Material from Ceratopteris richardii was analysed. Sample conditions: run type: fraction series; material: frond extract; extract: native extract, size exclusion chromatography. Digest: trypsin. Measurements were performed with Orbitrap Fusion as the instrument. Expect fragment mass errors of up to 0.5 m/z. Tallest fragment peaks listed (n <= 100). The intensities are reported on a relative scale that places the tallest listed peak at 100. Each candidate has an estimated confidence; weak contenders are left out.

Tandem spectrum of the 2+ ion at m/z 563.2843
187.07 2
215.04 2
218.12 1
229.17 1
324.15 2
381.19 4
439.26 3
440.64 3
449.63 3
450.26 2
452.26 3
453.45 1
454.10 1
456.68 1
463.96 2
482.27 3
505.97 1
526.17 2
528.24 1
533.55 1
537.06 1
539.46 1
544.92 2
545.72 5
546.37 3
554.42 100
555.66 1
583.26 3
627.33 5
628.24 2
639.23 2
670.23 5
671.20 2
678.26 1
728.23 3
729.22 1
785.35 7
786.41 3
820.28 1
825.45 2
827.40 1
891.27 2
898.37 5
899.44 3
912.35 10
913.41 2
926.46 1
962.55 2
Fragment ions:
prec-H2O++ 554.42
y7 785.35
y8 898.37
y6 670.23
y3 381.19
b7-NH3 728.23
y7 isotope 786.41
y8++ 449.63
y8 isotope 899.44
b4-NH3 439.26
y5 583.26
y4 452.26
y6 isotope 671.20
b7-NH3 isotope 729.22
Candidate peptides: {"QVLDSMAYAK": "99%"}
Modified residues: none
Theoretical neutral mass: 1124.5536 Da
Precursor error: +0.4 ppm
Share of listed intensity explained: 66%
Cleavages seen: 6 of 9
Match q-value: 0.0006
Protein's organism: Ceratopteris richardii
Precursor neutral mass: 1124.554 Da
Order not fixed by the main ion series: Q1-V2, Y8-K10